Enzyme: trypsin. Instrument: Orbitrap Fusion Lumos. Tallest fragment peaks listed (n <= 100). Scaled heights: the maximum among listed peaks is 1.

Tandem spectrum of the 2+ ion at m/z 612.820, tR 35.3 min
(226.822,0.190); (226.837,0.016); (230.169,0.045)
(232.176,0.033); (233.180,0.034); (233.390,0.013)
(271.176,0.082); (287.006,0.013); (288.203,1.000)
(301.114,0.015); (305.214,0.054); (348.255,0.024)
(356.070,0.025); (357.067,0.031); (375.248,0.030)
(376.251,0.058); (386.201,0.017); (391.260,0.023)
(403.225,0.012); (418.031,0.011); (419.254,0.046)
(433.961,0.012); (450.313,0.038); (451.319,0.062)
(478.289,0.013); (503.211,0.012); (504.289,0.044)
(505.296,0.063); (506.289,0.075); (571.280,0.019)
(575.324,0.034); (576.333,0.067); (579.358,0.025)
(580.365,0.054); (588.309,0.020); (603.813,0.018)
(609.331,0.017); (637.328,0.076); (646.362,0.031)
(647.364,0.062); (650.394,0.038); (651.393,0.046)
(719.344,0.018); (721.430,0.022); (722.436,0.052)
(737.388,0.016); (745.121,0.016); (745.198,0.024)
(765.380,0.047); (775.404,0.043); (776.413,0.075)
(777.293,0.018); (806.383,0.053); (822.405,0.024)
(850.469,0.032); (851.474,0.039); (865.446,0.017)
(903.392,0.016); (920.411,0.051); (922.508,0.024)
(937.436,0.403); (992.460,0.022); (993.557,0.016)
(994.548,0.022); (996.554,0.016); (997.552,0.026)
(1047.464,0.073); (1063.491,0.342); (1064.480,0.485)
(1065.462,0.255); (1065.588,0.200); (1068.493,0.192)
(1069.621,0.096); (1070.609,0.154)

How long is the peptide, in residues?
It has 8 residues.

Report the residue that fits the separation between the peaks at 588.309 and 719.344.
The observed gap, 131.035, agrees with the residue mass of methionine (M), 131.040.

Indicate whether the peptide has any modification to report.
Yes, specifically a TMTpro tag on the N-terminus.

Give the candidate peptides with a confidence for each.
* (tmtpro)-NSMQGDIR (prob. 0.99)

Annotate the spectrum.
288.203: y2
403.225: y3
588.309: y5
719.344: y6
806.383: y7
419.254: b1
506.289: b2
637.328: b3
765.380: b4
822.405: b5
937.436: b6
271.176: y2-NH3
386.201: y3-NH3
571.280: y5-NH3
920.411: b6-NH3
391.260: a1
478.289: a2
609.331: a3
737.388: a4
603.813: prec-H2O 2+
301.114: int. QGD
305.214: tag ion

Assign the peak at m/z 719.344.
m/z 719.344 is y6: the last 6 residues (MQGDIR), charge 1+.